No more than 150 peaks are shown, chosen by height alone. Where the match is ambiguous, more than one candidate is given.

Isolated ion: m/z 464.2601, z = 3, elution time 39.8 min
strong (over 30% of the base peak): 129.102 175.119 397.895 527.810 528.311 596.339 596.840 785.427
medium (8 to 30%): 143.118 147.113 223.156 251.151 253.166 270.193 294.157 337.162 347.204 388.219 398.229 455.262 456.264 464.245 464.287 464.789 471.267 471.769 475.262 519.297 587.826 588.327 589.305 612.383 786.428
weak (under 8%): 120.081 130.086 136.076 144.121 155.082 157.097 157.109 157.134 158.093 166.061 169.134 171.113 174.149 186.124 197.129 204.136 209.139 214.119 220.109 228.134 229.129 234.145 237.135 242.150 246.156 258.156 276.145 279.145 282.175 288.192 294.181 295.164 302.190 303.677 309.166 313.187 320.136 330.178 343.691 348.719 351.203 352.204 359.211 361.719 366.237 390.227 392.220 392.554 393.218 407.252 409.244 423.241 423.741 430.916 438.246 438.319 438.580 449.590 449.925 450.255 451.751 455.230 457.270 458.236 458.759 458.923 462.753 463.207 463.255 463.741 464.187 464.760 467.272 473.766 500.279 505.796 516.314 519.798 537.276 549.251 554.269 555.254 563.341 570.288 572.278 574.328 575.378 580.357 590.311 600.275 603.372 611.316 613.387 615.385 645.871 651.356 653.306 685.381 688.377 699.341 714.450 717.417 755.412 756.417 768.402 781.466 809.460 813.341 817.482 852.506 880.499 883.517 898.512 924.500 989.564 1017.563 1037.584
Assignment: [Carbamyl]-GVHLRPVNQTAR
Chance of being right: 99%
Modified residues: carbamylation on the N-terminus
Formula: C58H99N23O17
Monoisotopic mass: 1389.7589 Da
Intensity explained: 61%
Bond coverage: 11 of 11
Source protein: Shootin-1 (SHTN1, A0MZ66)
Position in protein: 420-431
Protein's organism: Homo sapiens
Neutral mass: 1389.758 Da
Order taken from the database: none
Peak identities: 157.109 -> y1-18; 158.093 -> y1-17; 169.134 -> int PV-28; 175.119 -> y1; 186.124 -> int VN-28; 197.129 -> int PV; 209.139 -> int VH-28; 214.119 -> int VN; 223.156 -> int HL-28; 229.129 -> y2-17; 237.135 -> int VH; 246.156 -> y2; 251.151 -> int HL; 270.193 -> int LR; 295.164 -> b5-17(2+); 303.677 -> b5(2+); 309.166 -> a3; 330.178 -> y3-17; 337.162 -> b3; 343.691 -> b6-17(2+); 347.204 -> y3; 393.218 -> y7(2+); 397.895 -> y10(3+); 398.229 -> y10(3+) iso1; 407.252 -> int HLR; 430.916 -> y11(3+); 458.236 -> y4-17; 458.759 -> b8(2+); 467.272 -> int RPVN; 471.267 -> y8(2+); 471.769 -> y8(2+) iso1; 475.262 -> y4; 519.297 -> y9-17(2+); 519.798 -> y9-17(2+) iso1; 527.810 -> y9(2+); 528.311 -> y9(2+) iso1; 572.278 -> y5-17; 587.826 -> y10-17(2+); 588.327 -> y10-17(2+) iso1; 589.305 -> y5; 590.311 -> y5 iso1; 596.339 -> y10(2+); 596.840 -> y10(2+) iso1; 611.316 -> int PVNQTA; 645.871 -> y11(2+); 688.377 -> y6; 768.402 -> y7-17; 785.427 -> y7; 786.428 -> y7 iso1; 924.500 -> y8-17; 1037.584 -> y9-17

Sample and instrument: The sample under study is from Homo sapiens. Recorded for this sample: clinical group: histologically normal; time: fetal; material: brain; extract: basic reversed-phase peptide fractionation; method: basic reversed-phase fractionation, LTQ Orbitrap Elite; fraction: 13. Protease used: trypsin. Fragmented by HCD.